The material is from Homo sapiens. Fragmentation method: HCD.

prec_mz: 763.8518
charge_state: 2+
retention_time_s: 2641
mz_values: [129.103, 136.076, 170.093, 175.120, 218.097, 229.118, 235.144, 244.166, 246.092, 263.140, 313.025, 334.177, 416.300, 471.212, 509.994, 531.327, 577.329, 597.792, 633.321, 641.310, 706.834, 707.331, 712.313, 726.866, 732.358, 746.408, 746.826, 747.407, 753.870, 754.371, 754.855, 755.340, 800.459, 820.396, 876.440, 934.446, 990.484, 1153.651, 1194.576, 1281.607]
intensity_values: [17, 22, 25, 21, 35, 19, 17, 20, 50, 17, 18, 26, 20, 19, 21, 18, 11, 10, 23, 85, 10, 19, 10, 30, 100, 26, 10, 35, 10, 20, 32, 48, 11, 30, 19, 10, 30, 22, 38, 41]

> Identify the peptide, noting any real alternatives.
NMSGFNETDDLKR
Assignment confidence: confident

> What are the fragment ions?
| m/z | ion |
|---|---|
| 175.120 | y1+ |
| 416.300 | y3+ |
| 531.327 | y4+ |
| 747.407 | y6+ |
| 876.440 | y7+ |
| 990.484 | y8+ |
| 1194.576 | y10+ |
| 597.792 | y10++ |
| 1281.607 | y11+ |
| 641.310 | y11++ |
| 706.834 | y12++ |
| 246.092 | b2+ |
| 218.097 | a2+ |
| 754.855 | parent-H2O++ |
| 755.340 | parent-NH3++ |
| 229.118 | internal DL |

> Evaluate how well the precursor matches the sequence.
Calculation gives m/z 763.8488, hence an error of +3.9 ppm.

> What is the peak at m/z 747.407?
Identity of m/z 747.407: y6+ - the last 6 residues (TDDLKR), charge 1+.

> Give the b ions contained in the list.
b2.